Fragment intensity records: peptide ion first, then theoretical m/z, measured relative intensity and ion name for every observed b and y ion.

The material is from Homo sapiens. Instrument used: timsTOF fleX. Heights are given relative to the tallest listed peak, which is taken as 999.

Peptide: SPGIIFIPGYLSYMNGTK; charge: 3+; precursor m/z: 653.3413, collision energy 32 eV
[
• 800.3607 196 y7
• 882.5084 725 b9
• 913.4448 842 y8
• 1045.5717 999 b10
• 1133.5295 646 y10
]

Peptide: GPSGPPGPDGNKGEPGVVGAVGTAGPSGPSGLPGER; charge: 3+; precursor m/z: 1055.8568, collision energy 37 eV
[
• 913.9552 999 b21++
• 942.4659 682 b22++
• 992.9898 707 b23++
• 1028.5083 707 b24++
• 1053.0347 634 y24++
• 1053.5323 292 y11
• 1057.0190 268 b25++
• 1110.5538 536 y12
]

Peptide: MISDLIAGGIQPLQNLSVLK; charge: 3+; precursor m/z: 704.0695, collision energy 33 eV
[
• 560.2748 536 b5
• 673.3589 240 b6
• 744.3961 120 b7
• 801.4828 320 y7
• 858.4390 448 b9
• 914.5670 88 y8
• 971.5230 503 b10
• 1011.6197 631 y9
• 1139.6783 999 y10
]

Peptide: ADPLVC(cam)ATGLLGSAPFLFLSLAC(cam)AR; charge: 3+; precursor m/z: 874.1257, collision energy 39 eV
[
• 590.3079 644 y5
• 790.4240 854 y7
• 885.4135 983 b9
• 937.4924 177 y8
• 983.0350 999 y19++
• 998.4976 483 b10
• 1050.5764 693 y9
• 1111.5817 644 b11
• 1112.5845 790 y21++
]

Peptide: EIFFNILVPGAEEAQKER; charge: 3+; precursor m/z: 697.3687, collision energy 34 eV
[
• 651.3137 999 b5
• 877.4818 522 b7
• 924.4861 999 y16++
• 976.5502 636 b8
• 1017.4960 272 y9
• 1114.5487 250 y10
]

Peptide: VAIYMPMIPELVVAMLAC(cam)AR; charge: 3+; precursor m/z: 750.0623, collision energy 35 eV
[
• 792.3855 500 y7
• 835.9432 999 y15++
• 891.4539 327 y8
• 901.4634 454 y16++
• 919.4780 345 b8
• 990.5223 100 y9
• 1103.6063 245 y10
• 1145.5734 481 b10
]

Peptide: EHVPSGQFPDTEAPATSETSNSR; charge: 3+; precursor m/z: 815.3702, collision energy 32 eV
[
• 882.4105 571 b8
• 952.4330 178 y9
• 991.4403 820 y19++
• 1034.9584 999 b20++
• 1039.9667 856 y20++
• 1049.4858 856 y10
]

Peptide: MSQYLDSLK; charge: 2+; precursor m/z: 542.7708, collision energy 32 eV
[
• 347.1384 887 b3
• 738.3127 491 b6
• 866.4618 370 y7
• 938.4288 284 b8
• 953.4938 999 y8
]

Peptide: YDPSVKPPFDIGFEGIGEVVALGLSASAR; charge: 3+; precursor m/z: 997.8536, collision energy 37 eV
[
• 690.3457 772 b6
• 825.3959 659 b15++
• 845.4839 114 y9
• 866.9650 579 y18++
• 881.9380 818 b16++
• 884.4512 738 b8
• 910.4487 704 b17++
• 944.5524 636 y10
• 974.9700 999 b18++
• 981.0206 601 y20++
• 1024.5042 238 b19++
• 1031.5197 818 b9
• 1043.6207 397 y11
• 1074.0385 500 b20++
• 1103.0812 465 y22++
• 1109.5570 613 b21++
• 1151.6075 840 y23++
• 1172.6633 488 y12
• 1229.6848 726 y13
• 1259.6306 148 b11
• 1342.7689 522 y14
]

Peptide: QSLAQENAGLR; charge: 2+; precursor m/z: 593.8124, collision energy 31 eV
[
• 771.3632 690 b7
• 787.4057 166 y7
• 858.4428 999 y8
• 971.5269 844 y9
• 1058.5588 143 y10
]

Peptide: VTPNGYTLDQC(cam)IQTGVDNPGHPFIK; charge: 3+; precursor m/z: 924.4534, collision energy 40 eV
[
• 846.4356 607 b8
• 905.9489 979 y16++
• 909.4941 764 y8
• 963.4623 823 y17++
• 1020.0044 999 y18++
• 1024.5210 960 y9
• 1180.5707 823 y21++
• 1180.6110 901 y11
]

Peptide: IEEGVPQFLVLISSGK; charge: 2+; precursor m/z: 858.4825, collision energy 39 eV
[
• 378.1983 756 y4
• 625.3192 378 b6
• 816.5189 446 y8
• 900.4462 324 b8
• 963.5873 688 y9
• 1013.5302 364 b9
• 1091.6459 500 y10
• 1112.5986 526 b10
• 1188.6987 999 y11
]

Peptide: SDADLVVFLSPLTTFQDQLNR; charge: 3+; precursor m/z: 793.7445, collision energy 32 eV
[
• 773.3900 81 y6
• 840.4412 185 y14++
• 847.4196 89 b8
• 889.9754 999 y15++
• 920.4584 822 y7
• 939.5096 201 y16++
• 960.5037 870 b9
• 1021.5062 467 y8
• 1047.5356 669 b10
• 1122.5538 97 y9
• 1332.6907 596 y11
]

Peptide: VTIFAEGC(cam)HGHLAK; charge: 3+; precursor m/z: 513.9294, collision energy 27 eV
[
• 670.3324 410 y12++
• 822.4039 180 y7
• 879.4254 82 y8
• 1008.4680 999 y9
• 1079.5051 180 y10
]